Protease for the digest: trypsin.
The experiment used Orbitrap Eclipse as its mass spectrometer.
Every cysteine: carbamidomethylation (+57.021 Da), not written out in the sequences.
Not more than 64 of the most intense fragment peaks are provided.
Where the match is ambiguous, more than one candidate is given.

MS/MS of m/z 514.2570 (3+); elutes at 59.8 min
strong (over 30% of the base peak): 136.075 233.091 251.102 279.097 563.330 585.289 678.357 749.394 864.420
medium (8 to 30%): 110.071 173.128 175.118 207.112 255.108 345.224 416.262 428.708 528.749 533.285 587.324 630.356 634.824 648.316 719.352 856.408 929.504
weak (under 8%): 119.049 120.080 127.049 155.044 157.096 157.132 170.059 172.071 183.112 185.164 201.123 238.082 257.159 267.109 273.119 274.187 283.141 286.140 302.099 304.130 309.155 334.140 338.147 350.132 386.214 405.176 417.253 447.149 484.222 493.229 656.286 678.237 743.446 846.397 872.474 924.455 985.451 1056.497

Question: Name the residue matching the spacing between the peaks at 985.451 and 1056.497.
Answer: Observed 71.046, residue mass 71.037, matched to alanine (A).

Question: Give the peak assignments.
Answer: 175.118 is y1 | 533.285 is y5 | 648.316 is y6 | 719.352 is y7 | 856.408 is y8 | 428.708 is y8(2+) | 985.451 is y9 | 493.229 is y9(2+) | 1056.497 is y10 | 528.749 is y10(2+) | 585.289 is y11(2+) | 634.824 is y12(2+) | 172.071 is b2 | 273.119 is b3 | 484.222 is y9-H2O(2+) | 155.044 is b2-NH3 | 255.108 is b3-H2O | 338.147 is int. AEH | 110.071 is imm. H

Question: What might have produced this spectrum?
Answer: GNTVLAEHADGGMLR (0.98)
Apparently also in the isolation window: YDADFAAVR, 2+, precursor 514.25. Ions: 274.187 is y2 | 279.097 is b2 | 345.224 is y3 | 350.132 is b3 | 416.262 is y4 | 563.330 is y5 | 678.357 is y6 | 749.394 is y7 | 864.420 is y8